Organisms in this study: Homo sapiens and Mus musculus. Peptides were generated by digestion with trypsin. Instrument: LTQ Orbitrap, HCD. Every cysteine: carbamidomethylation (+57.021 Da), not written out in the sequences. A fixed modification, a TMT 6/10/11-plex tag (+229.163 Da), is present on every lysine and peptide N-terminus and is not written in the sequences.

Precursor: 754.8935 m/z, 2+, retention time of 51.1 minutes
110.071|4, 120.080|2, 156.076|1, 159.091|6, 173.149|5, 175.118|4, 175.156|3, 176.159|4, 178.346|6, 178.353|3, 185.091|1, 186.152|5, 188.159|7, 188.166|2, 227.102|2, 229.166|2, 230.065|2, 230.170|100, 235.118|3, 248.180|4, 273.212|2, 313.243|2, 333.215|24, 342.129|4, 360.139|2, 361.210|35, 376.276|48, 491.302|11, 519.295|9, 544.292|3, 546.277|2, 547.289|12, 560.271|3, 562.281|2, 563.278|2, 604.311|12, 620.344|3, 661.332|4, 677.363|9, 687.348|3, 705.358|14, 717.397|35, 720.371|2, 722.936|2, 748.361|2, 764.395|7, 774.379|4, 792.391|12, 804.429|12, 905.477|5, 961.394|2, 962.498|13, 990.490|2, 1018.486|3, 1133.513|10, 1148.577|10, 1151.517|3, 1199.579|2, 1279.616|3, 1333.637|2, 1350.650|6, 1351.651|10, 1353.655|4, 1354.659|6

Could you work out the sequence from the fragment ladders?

The neutral mass is 1507.772 Da for the 2+ precursor at m/z 754.8935.

y ladder, read from the C-terminal end, beginning with water plus a proton (19.018):
y1 376.276: +357.258 = K(+229.16)
y2 491.302: +115.026 = D
y3 620.344: +129.042 = E
y4 717.397: +97.053 = P
y5 804.429: +87.032 = S
y6 905.477: +101.048 = T
y7 962.498: +57.021 = G
y8 1148.577: +186.079 = W
Whole peptide (MH+) minus the last y ion: 360.20 = M with the terminal +229.16

For the b series, read from the N-terminus and start from a proton (1.007):
b1 361.210: +360.203 = M with the terminal +229.16
b2 547.289: +186.079 = W
b3 604.311: +57.022 = G
b4 705.358: +101.047 = T
b5 792.391: +87.033 = S
b7 1018.486: +226.095 = perhaps E + P (order unknown)
b8 1133.513: +115.027 = D
From the final b ion to the whole peptide (MH+ minus water): 357.26 = K(+229.16)

Matched to MWGTSPEDK, 1507.775 Da calc.

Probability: 0.99
Peak labels:
| m/z | ion |
|---|---|
| 159.091 | imm(W) |
| 185.091 | internal-SP |
| 227.102 | internal-PE |
| 230.170 | tag ion |
| 333.215 | a1 |
| 342.129 | internal-PED |
| 361.210 | b1 |
| 376.276 | y1 |
| 491.302 | y2 |
| 519.295 | a2 |
| 547.289 | b2 |
| 604.311 | b3 |
| 620.344 | y3 |
| 677.363 | a4 |
| 687.348 | b4-H2O |
| 705.358 | b4 |
| 717.397 | y4 |
| 764.395 | a5 |
| 774.379 | b5-H2O |
| 792.391 | b5 |
| 804.429 | y5 |
| 905.477 | y6 |
| 962.498 | y7 |
| 990.490 | a7 |
| 1018.486 | b7 |
| 1133.513 | b8 |
| 1148.577 | y8 |